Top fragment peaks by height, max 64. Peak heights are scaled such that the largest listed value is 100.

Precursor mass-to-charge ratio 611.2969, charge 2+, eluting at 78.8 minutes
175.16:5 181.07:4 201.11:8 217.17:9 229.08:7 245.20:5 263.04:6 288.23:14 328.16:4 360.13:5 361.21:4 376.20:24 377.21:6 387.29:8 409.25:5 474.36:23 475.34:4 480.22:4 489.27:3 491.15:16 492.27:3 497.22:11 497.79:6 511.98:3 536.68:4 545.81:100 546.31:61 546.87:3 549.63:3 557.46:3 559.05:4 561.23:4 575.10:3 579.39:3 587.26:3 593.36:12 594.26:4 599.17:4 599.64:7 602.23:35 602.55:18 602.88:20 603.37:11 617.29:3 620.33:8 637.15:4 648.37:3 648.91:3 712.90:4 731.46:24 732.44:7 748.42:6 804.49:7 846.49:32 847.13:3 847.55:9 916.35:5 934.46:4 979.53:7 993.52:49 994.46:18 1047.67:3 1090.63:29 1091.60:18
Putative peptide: MPFDEQSVLR
Reliability: firm
Alternative assignments: none
Modified residues: none
Chemical formula: C53H84N14O17S
Backbone bonds with an ion: 9 of 9
Protein match: leucine--tRNA ligase (AB1Y20_009959, A0AB34K324)
Residues: 1121-1130
Protein's organism: Prymnesium parvum
Observed mass: 1220.579 Da
Peak identities:
175.16 5 y1+
181.07 4 none
201.11 8 a2+
217.17 9 none
229.08 7 b2+
245.20 5 none
263.04 6 none
288.23 14 y2+
328.16 4 none
360.13 5 none
361.21 4 none
376.20 24 b3+
377.21 6 b3+ iso1
387.29 8 y3+
409.25 5 none
474.36 23 y4+
475.34 4 y4+ iso1
480.22 4 none
489.27 3 none
491.15 16 b4+
492.27 3 b4+ iso1
497.22 11 y8++
497.79 6 none
511.98 3 none
536.68 4 none
545.81 100 y9++
546.31 61 none
546.87 3 none
549.63 3 none
557.46 3 none
559.05 4 none
561.23 4 none
575.10 3 none
579.39 3 none
587.26 3 none
593.36 12 none
594.26 4 none
599.17 4 none
599.64 7 none
602.23 35 none
602.55 18 none
602.88 20 none
603.37 11 none
617.29 3 none
620.33 8 b5+
637.15 4 none
648.37 3 none
648.91 3 none
712.90 4 none
731.46 24 y6+
732.44 7 y6+ iso1
748.42 6 b6+
804.49 7 none
846.49 32 y7+
847.13 3 none
847.55 9 none
916.35 5 b8-H2O+
934.46 4 b8+
979.53 7 none
993.52 49 y8+
994.46 18 y8+ iso1
1047.67 3 none
1090.63 29 y9+
1091.60 18 y9+ iso1

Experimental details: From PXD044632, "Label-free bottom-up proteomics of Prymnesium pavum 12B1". The analysed material came from Prymnesium parvum. Sample conditions: strain: 12B1; material: lyophilized cell pellet; extract: tryptic peptides (urea/SDS lysate). Peptides were generated by digestion with trypsin. MS/MS on Orbitrap Fusion, fragmentation by CID. Fragments were measured at unit resolution, so match them within 0.5 m/z.